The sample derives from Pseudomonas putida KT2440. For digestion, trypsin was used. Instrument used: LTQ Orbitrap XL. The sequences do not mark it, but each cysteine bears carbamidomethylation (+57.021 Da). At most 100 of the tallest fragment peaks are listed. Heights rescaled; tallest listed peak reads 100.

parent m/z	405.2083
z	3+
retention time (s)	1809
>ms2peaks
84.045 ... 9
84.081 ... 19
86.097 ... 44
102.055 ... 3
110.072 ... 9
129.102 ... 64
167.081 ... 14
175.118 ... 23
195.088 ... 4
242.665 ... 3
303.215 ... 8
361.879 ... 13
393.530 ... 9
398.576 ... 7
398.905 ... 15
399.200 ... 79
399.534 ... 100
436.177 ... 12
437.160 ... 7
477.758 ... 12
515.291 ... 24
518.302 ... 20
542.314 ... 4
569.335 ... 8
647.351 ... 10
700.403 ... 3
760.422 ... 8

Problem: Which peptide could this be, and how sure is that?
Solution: QMGHLESQKR
ID confidence: 0.99

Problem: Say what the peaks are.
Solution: [(84.045, "Imm-E-H2O"), (84.081, "Imm-K-NH3"), (86.097, "Imm-L/I"), (102.055, "Imm-E"), (110.072, "Imm-H"), (175.118, "y1"), (195.088, "internal GH"), (303.215, "y2"), (399.200, "precursor-H2O 3+"), (399.534, "precursor-NH3 3+"), (436.177, "b4-H2O"), (437.160, "b4-NH3"), (477.758, "y8 2+"), (518.302, "y4"), (647.351, "y5"), (760.422, "y6")]

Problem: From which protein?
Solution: Gamma-glutamylputrescine oxidase (puuB, Q88K44), residues 135 to 144.

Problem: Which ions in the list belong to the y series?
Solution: y1, y2, y4, y5, y6 and y8.